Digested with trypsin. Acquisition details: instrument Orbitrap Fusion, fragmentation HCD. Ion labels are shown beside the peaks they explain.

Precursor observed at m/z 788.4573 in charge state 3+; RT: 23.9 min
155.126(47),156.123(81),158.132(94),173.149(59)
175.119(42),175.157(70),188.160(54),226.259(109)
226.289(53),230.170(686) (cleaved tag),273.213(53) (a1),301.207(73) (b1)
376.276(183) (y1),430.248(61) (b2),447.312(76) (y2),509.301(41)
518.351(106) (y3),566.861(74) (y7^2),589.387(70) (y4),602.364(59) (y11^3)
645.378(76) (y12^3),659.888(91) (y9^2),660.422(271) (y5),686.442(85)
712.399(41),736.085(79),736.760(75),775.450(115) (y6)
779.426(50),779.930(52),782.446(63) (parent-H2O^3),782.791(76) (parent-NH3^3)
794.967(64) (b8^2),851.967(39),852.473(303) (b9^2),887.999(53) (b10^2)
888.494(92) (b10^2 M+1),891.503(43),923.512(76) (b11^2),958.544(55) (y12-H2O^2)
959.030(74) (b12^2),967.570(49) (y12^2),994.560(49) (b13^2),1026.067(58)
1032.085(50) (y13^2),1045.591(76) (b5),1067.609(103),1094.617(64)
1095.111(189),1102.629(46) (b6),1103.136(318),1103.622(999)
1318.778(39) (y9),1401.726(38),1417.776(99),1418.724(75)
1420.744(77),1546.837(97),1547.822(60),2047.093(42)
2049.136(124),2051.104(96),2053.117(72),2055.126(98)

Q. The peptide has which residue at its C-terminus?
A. K (lysine).

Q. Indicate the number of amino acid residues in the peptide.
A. Number of residues: 14.

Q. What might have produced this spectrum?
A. [TMT6plex]-AEEK[TMT6plex]EGEK[TMT6plex]DAAAAK[TMT6plex]
Estimated confidence: almost certain, 99%